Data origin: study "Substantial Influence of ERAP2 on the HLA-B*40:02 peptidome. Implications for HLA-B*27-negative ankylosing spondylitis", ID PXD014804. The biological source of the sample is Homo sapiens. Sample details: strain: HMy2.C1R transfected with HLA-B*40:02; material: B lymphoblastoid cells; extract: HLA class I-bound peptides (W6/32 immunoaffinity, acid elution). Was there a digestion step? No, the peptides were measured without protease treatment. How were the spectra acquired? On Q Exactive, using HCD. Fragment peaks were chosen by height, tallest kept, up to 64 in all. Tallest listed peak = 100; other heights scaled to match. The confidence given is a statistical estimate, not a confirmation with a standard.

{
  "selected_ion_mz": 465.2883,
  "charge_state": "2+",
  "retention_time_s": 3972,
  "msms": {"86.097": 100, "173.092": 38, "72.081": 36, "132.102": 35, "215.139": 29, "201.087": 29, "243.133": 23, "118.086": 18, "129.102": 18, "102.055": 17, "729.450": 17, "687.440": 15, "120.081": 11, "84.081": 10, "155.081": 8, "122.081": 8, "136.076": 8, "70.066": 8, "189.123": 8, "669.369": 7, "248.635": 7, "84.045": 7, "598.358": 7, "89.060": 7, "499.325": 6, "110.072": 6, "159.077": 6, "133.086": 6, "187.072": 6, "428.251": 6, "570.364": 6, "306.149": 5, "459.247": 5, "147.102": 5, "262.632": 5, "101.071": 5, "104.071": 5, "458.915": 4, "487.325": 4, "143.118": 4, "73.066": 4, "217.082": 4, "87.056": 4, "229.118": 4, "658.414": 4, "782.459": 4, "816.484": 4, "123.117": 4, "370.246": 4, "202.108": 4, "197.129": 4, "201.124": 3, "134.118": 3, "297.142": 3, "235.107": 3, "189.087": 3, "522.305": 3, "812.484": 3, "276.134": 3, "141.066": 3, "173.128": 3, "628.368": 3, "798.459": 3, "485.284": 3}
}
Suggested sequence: LESIKGIAV
Conf.: 99%
Chemical formula: C42H76N10O13
Calculated mass: 928.5593 Da
Mass error: +2.9 ppm
Source protein: Sideroflexin-4 (SFXN4, Q6P4A7)
Species: Homo sapiens
Observed mass: 928.562 Da
Residues whose order the peaks leave open: S3-I4, K5-G6
Ions assigned:
118.09 y1
189.12 y2
487.33 y5
687.44 y7
816.48 y8
243.13 b2
628.37 b6
812.48 b8
215.14 a2
370.25 KGIA internal
72.08 imm(V)
84.05 imm(E-H2O)
84.08 imm(K-NH3)
86.10 imm(L/I)
102.06 imm(E)